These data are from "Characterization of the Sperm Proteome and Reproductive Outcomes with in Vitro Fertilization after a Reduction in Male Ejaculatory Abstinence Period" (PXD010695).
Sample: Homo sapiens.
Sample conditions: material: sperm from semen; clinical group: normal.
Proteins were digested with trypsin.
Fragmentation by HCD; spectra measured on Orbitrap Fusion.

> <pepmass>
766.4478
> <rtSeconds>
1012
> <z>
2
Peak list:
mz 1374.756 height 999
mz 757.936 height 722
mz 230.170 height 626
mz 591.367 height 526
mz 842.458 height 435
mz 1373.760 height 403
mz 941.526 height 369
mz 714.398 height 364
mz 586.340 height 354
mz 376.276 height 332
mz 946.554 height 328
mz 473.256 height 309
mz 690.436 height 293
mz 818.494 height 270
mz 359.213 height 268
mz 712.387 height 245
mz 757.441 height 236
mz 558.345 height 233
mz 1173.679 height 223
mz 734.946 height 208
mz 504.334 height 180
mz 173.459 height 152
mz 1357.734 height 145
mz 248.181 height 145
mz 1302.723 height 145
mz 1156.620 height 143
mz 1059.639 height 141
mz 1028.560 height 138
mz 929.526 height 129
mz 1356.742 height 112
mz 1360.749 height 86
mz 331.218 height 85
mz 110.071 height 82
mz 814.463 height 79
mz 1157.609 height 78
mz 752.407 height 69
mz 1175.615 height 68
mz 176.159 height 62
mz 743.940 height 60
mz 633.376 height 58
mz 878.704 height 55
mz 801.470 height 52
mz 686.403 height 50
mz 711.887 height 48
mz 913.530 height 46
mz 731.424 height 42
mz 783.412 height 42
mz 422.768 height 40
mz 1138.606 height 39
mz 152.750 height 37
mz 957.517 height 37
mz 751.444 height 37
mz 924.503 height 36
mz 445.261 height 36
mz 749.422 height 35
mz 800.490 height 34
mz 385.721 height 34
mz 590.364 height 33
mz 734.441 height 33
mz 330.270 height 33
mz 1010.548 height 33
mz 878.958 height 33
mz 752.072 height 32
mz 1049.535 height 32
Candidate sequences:
* [TMT6plex]-ENIQQVSQK[TMT6plex]: 0.99
Formula: C60[13C]8H116N16[15N]2O21
Monoisotopic mass: 1530.8772 Da
Matched intensity: 66%
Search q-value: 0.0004
Protein: Oxidation resistance protein 1 (OXR1, Q8N573)
Protein's organism: Homo sapiens
Measured neutral mass: 1530.881 Da
Order not fixed by the main ion series: none
Assignments: 230.170 = tag ion, 331.218 = a1, 359.213 = b1, 376.276 = y1, 445.261 = a2, 473.256 = b2, 504.334 = y2, 558.345 = a3, 586.340 = b3, 591.367 = y3, 686.403 = a4, 690.436 = y4, 714.398 = b4, 757.441 = p-H2O(2+), 757.936 = p-NH3(2+), 800.490 = y5-H2O, 801.470 = y5-NH3, 814.463 = a5, 818.494 = y5, 842.458 = b5, 913.530 = a6, 924.503 = b6-NH3, 929.526 = y6-NH3, 941.526 = b6, 946.554 = y6, 1010.548 = b7-H2O, 1028.560 = b7, 1059.639 = y7, 1138.606 = b8-H2O, 1156.620 = b8, 1173.679 = y8